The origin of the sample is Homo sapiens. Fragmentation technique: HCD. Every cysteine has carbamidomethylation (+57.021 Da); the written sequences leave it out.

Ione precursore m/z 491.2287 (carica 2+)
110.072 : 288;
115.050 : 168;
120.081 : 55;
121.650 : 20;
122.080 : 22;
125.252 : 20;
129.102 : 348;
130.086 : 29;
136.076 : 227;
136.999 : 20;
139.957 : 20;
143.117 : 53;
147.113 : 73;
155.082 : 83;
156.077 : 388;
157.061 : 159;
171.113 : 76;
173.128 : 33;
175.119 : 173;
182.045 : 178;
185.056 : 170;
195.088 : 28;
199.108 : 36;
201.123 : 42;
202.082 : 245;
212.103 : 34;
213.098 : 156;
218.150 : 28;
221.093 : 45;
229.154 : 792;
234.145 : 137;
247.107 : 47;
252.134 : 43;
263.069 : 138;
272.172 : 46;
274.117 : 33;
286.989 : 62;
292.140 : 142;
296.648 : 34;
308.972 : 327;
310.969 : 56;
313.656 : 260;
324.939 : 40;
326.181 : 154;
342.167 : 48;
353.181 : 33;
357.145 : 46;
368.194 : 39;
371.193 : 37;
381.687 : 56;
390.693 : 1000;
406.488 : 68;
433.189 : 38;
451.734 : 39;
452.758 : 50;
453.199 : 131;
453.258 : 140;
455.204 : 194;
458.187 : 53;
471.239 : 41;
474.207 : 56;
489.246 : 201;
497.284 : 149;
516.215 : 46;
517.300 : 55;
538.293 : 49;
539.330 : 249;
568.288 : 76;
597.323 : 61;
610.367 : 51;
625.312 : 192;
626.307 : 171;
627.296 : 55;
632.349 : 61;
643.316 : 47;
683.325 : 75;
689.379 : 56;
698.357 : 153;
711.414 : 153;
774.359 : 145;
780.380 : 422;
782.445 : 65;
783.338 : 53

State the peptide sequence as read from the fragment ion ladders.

Taking the precursor at m/z 491.2287 with its charge of 2+, we get a neutral mass of 980.443 Da.

y series, read from the C-terminus, starting from water plus a proton (19.018):
y1 156.077: +137.059 = H
y2 213.098: +57.021 = G
y3 326.181: +113.083 = L/I
y4 489.246: +163.065 = Y
y5 626.307: +137.061 = H
y6 683.325: +57.018 = G
y7 780.380: +97.055 = P
Last y ion to MH+: 201.07 = perhaps N + S (order unknown)

These steps get as far as <201.07>PGHYLGH, leaving the gaps open. L stands for leucine or isoleucine, which have the same mass.

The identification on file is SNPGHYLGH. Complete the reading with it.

201.07: SN, 201.075 by calculation
Peptide mass: 980.446 Da (calculated).

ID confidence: high
Peak annotations: 156.077 y1; 213.098 y2; 326.181 y3; 489.246 y4; 626.307 y5; 313.656 y5++; 683.325 y6; 342.167 y6++; 780.380 y7; 390.693 y7++; 202.082 b2; 247.107 b5++; 195.088 y2-H2O; 471.239 y4-H2O; 185.056 b2-NH3; 292.140 internal PGH; 455.204 internal PGHY; 568.288 internal PGHYL; 625.312 internal PGHYLG; 110.072 imm(H); 136.076 imm(Y)